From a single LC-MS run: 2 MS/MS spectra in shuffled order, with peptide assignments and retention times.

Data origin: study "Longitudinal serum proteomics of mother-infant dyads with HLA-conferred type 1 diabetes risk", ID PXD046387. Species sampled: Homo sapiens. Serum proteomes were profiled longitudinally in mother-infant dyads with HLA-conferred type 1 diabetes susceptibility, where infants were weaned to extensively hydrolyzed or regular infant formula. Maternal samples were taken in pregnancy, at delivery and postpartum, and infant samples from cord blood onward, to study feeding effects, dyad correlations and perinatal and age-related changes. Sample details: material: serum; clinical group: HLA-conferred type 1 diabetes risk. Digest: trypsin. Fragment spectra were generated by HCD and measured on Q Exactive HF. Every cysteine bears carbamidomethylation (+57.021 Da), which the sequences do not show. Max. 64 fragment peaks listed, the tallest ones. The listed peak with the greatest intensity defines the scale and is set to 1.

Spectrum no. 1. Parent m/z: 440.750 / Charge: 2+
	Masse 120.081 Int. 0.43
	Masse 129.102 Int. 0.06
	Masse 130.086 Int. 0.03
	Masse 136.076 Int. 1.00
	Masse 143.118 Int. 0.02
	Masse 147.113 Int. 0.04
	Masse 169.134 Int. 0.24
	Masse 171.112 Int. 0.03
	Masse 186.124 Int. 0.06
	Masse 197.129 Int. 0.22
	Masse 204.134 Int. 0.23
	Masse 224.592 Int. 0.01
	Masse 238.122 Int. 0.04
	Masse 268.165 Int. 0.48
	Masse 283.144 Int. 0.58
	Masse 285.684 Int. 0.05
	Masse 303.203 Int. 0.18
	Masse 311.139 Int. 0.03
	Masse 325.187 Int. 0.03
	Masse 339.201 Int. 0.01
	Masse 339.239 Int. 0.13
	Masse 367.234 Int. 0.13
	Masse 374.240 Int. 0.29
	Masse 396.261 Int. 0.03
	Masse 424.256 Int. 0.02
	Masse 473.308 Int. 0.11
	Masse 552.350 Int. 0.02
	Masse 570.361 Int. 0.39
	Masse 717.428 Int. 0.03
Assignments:
- 147.113: y1 +K
- 204.134: y2 +G
- 303.203: y3 +V
- 374.240: y4 +A
- 473.308: y5 +V
- 570.361: y6 +P
- 285.684: y6^2
- 717.428: y7 +F
- 311.139: b2 +YF
- 129.102: y1-H2O
- 130.086: y1-NH3
- 186.124: y2-H2O
- 283.144: a2
- 143.118: internal VA-CO
- 169.134: internal PV-CO
- 171.112: internal VA
- 197.129: internal PV
- 268.165: internal PVA
- 367.234: internal PVAV
- 424.256: internal PVAVG
- 120.081: imm. F
- 136.076: imm. Y
Assignment: YFPVAVGK, confident, 99%
Elution time: 25.4 minutes

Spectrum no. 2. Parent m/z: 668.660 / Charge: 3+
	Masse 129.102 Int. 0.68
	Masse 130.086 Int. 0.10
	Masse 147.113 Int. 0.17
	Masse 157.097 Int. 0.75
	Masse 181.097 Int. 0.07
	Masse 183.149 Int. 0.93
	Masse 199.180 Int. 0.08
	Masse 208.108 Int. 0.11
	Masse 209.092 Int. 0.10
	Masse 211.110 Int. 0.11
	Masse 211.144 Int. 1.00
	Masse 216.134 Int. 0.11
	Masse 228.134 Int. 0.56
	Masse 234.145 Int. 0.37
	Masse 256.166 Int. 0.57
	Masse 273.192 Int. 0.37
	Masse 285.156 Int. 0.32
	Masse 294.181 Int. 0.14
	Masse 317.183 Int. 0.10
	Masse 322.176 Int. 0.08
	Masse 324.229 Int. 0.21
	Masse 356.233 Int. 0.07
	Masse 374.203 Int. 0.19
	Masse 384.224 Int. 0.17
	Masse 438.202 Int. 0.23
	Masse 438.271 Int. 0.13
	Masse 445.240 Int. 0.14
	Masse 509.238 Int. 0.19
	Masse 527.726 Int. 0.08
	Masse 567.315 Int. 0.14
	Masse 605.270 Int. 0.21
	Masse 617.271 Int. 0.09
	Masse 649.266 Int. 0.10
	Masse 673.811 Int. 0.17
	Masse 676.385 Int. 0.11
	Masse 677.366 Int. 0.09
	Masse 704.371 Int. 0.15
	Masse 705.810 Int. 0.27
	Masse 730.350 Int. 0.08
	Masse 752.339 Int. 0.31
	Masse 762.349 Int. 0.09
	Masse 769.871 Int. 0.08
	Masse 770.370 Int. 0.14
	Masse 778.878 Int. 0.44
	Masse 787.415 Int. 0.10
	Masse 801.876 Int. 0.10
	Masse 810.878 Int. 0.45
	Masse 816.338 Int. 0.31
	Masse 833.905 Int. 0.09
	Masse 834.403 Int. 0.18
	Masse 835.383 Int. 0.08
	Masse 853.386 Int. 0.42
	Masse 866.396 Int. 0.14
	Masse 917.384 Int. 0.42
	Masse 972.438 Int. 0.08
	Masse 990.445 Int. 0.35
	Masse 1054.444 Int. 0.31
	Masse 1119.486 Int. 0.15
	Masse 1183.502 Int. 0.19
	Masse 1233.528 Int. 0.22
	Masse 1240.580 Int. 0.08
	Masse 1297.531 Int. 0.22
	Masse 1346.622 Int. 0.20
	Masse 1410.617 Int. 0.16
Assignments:
- 147.113: y1 +K
- 234.145: y2 +S
- 438.202: y4 +GM[Oxidation]
- 509.238: y5 +A
- 816.338: y7 +FC
- 917.384: y8 +T
- 1054.444: y9 +H
- 527.726: y9^2
- 1297.531: y11 +NE
- 649.266: y11^2
- 1410.617: y12 +L
- 705.810: y12^2
- 762.349: y13^2 +I
- 810.878: y14^2 +P
- 157.097: b2 +VG
- 256.166: b3 +V
- 384.224: b4 +Q
- 130.086: y1-NH3
- 216.134: y2-H2O
- 317.183: y3-CH4SO
- 374.203: y4-CH4SO
- 445.240: y5-CH4SO
- 605.270: y6-CH4SO
- 752.339: y7-CH4SO
- 853.386: y8-CH4SO
- 990.445: y9-CH4SO
- 1119.486: y10-CH4SO
- 1233.528: y11-CH4SO
- 617.271: y11-CH4SO^2
- 1346.622: y12-CH4SO
- 673.811: y12-CH4SO^2
- 730.350: y13-CH4SO^2
- 778.878: y14-CH4SO^2
- 801.876: y14-H2O^2
- 866.396: y15-NH3^2
- 129.102: a2
- 183.149: internal PI-CO
- 211.144: internal PI
- 228.134: internal VQ
- 285.156: internal GVQ
- 324.229: internal PIL
- 438.271: internal VQPI
- 567.315: internal PILNE
- 704.371: internal PILNEH
Assignment: VGVQPILNEHTFCAGM[Oxidation]SK, confident, 99%
Elution time: 27.2 minutes